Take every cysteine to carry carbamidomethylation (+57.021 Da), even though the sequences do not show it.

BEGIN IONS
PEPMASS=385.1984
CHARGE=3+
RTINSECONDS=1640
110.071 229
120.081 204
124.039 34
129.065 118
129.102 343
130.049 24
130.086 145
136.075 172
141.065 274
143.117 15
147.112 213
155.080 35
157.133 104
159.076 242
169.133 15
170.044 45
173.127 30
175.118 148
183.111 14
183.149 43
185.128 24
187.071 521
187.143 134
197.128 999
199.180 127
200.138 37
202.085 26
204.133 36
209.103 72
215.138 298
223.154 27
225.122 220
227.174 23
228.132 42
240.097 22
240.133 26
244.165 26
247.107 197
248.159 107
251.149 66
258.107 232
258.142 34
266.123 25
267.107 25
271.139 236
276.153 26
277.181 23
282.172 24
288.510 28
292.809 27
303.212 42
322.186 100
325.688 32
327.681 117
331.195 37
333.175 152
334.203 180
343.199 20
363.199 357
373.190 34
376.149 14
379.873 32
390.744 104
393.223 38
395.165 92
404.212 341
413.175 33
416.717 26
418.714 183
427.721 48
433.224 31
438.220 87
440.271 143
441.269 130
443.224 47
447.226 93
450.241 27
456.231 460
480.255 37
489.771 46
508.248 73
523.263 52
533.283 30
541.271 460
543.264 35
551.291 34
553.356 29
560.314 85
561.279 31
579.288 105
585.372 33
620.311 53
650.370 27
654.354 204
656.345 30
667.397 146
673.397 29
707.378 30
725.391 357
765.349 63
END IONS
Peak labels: 147.112 y1; 276.153 y2; 333.175 y3; 404.212 y4; 541.271 y5; 271.139 y5^2+; 654.354 y6; 327.681 y6^2+; 725.391 y7; 363.199 y7^2+; 427.721 y8^2+; 456.231 y9^2+; 129.102 y1-H2O; 130.086 y1-NH3; 258.142 y2-H2O; 523.263 y5-H2O; 707.378 y7-H2O; 418.714 y8-H2O^2+; 447.226 y9-H2O^2+; 225.122 b2-H2O; 215.138 a2; 240.097 internal-GEA-H2O; 258.107 internal-GEA; 266.123 internal-HAG; 322.186 internal-ALH; 393.223 internal-ALHA; 395.165 internal-HAGE; 110.071 imm(H)
Peptide matches:
1) ELGEALHAGEK (99%)
Elemental formula: C49H80N14O18
Error: -3.6 ppm
Matched intensity: 46%
Cleavages seen: 9 of 10
Measured neutral mass: 1152.573 Da

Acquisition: organism=Homo sapiens. The technique used to fragment the peptides was HCD.